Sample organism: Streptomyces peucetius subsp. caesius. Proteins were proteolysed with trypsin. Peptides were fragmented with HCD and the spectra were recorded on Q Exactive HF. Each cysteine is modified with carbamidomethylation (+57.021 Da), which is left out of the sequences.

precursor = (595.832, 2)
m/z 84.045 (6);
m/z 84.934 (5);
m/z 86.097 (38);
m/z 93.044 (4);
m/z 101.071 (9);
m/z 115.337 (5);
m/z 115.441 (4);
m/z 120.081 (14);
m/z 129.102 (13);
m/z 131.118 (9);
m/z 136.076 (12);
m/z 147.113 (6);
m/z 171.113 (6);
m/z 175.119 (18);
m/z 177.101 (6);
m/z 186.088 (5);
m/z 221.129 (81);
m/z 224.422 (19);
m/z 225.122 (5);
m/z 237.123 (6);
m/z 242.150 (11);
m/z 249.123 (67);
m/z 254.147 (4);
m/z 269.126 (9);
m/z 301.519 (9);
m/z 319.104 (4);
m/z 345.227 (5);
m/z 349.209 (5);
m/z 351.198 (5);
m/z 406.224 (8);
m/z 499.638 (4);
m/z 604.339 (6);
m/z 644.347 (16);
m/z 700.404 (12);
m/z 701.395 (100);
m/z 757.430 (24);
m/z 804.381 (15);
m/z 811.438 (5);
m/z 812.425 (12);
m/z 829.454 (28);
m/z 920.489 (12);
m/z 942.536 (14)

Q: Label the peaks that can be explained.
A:
175.119: y1 +R
604.339: y5
701.395: y6 +P
351.198: y6++
829.454: y7 +Q
942.536: y8 +I
249.123: b2 +TF
811.438: y7-H2O
812.425: y7-NH3
406.224: y7-H2O++
221.129: a2
242.150: internal IQ
84.045: imm. Q-NH3
86.097: imm. L/I
101.071: imm. Q
120.081: imm. F

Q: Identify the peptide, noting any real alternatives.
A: TFIQPSQTIR, probability 0.99

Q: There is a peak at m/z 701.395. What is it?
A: Assignment for m/z 701.395: y6, i.e. the last 6 residues (PSQTIR), charge 1+.